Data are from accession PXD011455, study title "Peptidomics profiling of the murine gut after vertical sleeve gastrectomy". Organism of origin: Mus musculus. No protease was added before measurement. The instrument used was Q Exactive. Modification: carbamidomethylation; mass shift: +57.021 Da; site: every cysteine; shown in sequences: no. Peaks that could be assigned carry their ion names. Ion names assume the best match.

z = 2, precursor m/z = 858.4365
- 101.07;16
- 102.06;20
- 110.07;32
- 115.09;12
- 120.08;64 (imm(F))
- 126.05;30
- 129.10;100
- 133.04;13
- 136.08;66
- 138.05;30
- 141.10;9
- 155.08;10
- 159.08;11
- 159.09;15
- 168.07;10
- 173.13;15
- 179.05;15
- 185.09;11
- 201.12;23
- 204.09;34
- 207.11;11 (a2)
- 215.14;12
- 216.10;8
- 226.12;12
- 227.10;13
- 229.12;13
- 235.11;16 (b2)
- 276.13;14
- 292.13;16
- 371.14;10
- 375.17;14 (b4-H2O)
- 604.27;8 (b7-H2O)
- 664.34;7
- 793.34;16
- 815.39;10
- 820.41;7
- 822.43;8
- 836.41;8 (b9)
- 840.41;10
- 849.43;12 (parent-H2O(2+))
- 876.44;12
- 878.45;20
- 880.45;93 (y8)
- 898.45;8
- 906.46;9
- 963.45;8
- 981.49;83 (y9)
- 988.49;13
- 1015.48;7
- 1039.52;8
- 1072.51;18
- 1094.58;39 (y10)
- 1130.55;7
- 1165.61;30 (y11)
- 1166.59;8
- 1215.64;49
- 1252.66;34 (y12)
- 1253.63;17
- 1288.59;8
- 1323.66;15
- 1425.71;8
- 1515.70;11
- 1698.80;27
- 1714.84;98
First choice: SFSAASAITPSVSRTSF
P(correct): 0.90
Alternatives: none found
Elemental formula: C75H118N20O26 | Monoisotopic mass: 1714.8526 Da | Mass error: +3.4 ppm | Share of listed intensity explained: 30% | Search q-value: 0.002 | Organism: Mus musculus | Neutral mass: 1714.858 Da | Order not shown by the fragments: S1-F2, S3-A5, P10-F17